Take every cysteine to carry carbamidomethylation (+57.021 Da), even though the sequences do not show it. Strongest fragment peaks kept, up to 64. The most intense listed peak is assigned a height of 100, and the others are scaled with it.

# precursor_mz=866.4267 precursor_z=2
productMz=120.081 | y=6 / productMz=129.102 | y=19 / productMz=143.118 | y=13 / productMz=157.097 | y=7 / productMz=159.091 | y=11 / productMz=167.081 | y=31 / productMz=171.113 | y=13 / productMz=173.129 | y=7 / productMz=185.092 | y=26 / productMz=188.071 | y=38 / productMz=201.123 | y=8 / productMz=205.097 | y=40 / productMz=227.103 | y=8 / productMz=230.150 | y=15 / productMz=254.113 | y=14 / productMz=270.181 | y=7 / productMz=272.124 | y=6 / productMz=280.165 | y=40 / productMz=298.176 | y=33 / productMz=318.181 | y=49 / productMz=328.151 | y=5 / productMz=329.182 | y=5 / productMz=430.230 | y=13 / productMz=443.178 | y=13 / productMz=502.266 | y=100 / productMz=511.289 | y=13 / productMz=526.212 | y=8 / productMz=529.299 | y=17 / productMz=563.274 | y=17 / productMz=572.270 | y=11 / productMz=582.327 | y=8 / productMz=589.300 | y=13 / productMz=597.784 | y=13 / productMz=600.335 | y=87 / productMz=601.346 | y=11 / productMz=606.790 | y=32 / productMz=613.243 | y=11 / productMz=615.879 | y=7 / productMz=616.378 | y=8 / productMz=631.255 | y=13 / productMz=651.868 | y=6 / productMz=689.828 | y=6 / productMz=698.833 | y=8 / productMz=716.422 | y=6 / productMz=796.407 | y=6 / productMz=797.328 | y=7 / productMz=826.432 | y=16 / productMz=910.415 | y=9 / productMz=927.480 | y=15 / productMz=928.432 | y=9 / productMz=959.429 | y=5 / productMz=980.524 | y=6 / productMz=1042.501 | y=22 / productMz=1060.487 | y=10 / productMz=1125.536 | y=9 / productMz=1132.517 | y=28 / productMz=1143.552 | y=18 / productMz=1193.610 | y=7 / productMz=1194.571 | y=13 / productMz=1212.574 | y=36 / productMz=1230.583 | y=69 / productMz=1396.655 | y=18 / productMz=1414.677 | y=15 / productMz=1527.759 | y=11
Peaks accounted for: 205.097 is y1, 318.181 is y2, 502.266 is y4, 589.300 is y5, 1132.517 is y10, 171.113 is b2, 529.299 is b5, 600.335 is b6, 826.432 is b8, 927.480 is b9, 1042.501 is b10, 1143.552 is b11, 1230.583 is b12, 1414.677 is b14, 1527.759 is b15, 511.289 is b5-H2O, 582.327 is b6-H2O, 1125.536 is b11-H2O, 563.274 is b11-H2O^2, 1212.574 is b12-H2O, 606.790 is b12-H2O^2, 1396.655 is b14-H2O, 698.833 is b14-H2O^2, 143.118 is a2, 157.097 is int. SP-CO, 167.081 is int. SP-H2O, 173.129 is int. VT-CO, 185.092 is int. SP, 201.123 is int. VT, 227.103 is int. PE, 230.150 is int. TK, 254.113 is int. SPS-H2O, 272.124 is int. SPS, 280.165 is int. PSL-H2O, 298.176 is int. PSL, 328.151 is int. PET, 329.182 is int. KEA, 430.230 is int. TKEA, 443.178 is int. PETD, 631.255 is int. PETDTS, 159.091 is imm. W
Call: AVTKEAPETDTSPSLW
Probability: 0.99
Chemical formula: C76H118N18O28
Calculated mass: 1730.8363 Da
Share of listed intensity explained: 80%
Observed mass: 1730.839 Da
Peptide ends: one end was not made by the enzyme
Stretches of unproven order: A1-V2, T3-E5, P7-E8, P13-S14

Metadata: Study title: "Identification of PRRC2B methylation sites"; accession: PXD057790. Species sampled: Homo sapiens. The sample: strain: HEK 293T; extract: chymotrypsin digest. The protease used was chymotrypsin. Instrument: Q Exactive, HCD.